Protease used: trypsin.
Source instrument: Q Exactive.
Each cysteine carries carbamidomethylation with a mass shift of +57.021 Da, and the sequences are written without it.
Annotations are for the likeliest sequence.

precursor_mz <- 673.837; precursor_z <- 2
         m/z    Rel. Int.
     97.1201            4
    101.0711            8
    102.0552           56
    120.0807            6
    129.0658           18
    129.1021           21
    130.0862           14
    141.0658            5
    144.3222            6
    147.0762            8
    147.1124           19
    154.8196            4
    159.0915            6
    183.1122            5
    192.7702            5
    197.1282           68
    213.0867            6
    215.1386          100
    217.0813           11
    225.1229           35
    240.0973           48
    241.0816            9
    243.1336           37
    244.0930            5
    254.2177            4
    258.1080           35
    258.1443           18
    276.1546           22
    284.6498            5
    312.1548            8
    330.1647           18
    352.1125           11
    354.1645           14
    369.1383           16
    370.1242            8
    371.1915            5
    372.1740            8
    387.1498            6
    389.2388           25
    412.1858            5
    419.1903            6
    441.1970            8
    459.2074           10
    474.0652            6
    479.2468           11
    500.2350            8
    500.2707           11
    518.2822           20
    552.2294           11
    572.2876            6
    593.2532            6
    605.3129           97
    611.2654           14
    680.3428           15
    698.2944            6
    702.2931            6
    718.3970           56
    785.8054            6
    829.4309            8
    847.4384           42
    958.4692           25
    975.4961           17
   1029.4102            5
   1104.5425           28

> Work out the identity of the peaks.
147.1124 (y(1)), 276.1546 (y(2)), 389.2388 (y(3)), 518.2822 (y(4)), 605.3129 (y(5)), 718.3970 (y(6)), 847.4384 (y(7)), 975.4961 (y(8)), 1104.5425 (y(9)), 243.1336 (b(2)), 372.1740 (b(3)), 500.2350 (b(4)), 129.1021 (y(1)-H2O), 130.0862 (y(1)-NH3), 258.1443 (y(2)-H2O), 500.2707 (y(4)-H2O), 829.4309 (y(7)-H2O), 958.4692 (y(8)-NH3), 479.2468 (y(8)-H2O^2), 225.1229 (b(2)-H2O), 354.1645 (b(3)-H2O), 611.2654 (b(5)-H2O), 102.0552 (a(1)), 215.1386 (a(2)), 217.0813 (internal-SE), 240.0973 (internal-EQ-H2O), 258.1080 (internal-EQ), 312.1548 (internal-EIS-H2O), 330.1647 (internal-EIS), 369.1383 (internal-EQE-H2O), 371.1915 (internal-LEQ), 387.1498 (internal-EQE), 459.2074 (internal-EISE), 101.0711 (Imm-Q)

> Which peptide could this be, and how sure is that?
* ELEQEISELEK | 99%

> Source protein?
Uncharacterized protein (A0A671U438), residues 234 to 244 (not unique: other genes encoding it, 45).

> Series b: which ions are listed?
b2, b3 and b4.

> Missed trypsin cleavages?
The peptide contains none.

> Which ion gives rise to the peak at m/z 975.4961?
At m/z 975.4961 the ion is y(8), which denotes the last 8 residues (QEISELEK), charge 1+.